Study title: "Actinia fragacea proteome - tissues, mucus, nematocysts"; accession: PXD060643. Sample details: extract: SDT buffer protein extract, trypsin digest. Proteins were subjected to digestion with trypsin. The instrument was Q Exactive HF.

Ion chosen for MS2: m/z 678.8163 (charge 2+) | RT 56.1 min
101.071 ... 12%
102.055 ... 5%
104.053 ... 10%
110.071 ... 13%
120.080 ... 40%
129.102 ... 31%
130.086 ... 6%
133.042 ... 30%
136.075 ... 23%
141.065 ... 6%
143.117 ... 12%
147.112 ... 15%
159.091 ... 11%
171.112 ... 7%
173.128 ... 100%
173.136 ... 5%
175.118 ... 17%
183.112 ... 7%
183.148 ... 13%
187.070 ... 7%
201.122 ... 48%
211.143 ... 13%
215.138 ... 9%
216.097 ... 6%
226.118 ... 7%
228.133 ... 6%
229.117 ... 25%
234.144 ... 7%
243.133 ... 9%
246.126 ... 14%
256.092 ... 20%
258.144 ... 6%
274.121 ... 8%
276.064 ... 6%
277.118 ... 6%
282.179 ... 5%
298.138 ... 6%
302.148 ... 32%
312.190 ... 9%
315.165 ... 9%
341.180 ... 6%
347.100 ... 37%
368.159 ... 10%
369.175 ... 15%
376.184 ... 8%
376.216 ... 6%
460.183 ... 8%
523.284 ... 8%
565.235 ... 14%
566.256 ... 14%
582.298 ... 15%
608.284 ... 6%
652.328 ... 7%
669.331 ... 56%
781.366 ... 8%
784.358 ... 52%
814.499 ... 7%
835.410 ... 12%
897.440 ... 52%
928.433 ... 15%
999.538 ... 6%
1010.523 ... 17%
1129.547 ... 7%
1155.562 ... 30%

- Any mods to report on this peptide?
  The answer is yes: carbamidomethylation on C3.

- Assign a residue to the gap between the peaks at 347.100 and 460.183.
  Taking the difference yields 113.083, in agreement with leucine or isoleucine (L/I), residue mass 113.084.

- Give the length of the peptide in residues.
  A total of 11 residues.

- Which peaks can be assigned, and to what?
  - y(1) +R, 175.118
- y(4) +PYF, 582.298
- y(5) +S, 669.331
- y(6) +D, 784.358
- y(7) +L, 897.440
- y(8) +L, 1010.523
- b(2) +AD, 187.070
- b(3) +C[Carbamidomethyl], 347.100
- b(4) +L, 460.183
- imm. F, 120.080
- imm. C(cam), 133.042
- imm. Y, 136.075

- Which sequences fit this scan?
  ADC[Carbamidomethyl]LLDSPYFR
Est. probability: 99%
Other possibilities: none found

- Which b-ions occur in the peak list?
  b2, b3 and b4.

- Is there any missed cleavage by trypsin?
  It has none.

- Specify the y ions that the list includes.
  y1, y4, y5, y6, y7 and y8.

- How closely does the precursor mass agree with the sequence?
  The calculated value is m/z 678.8163, and the resulting error is 0.0 ppm.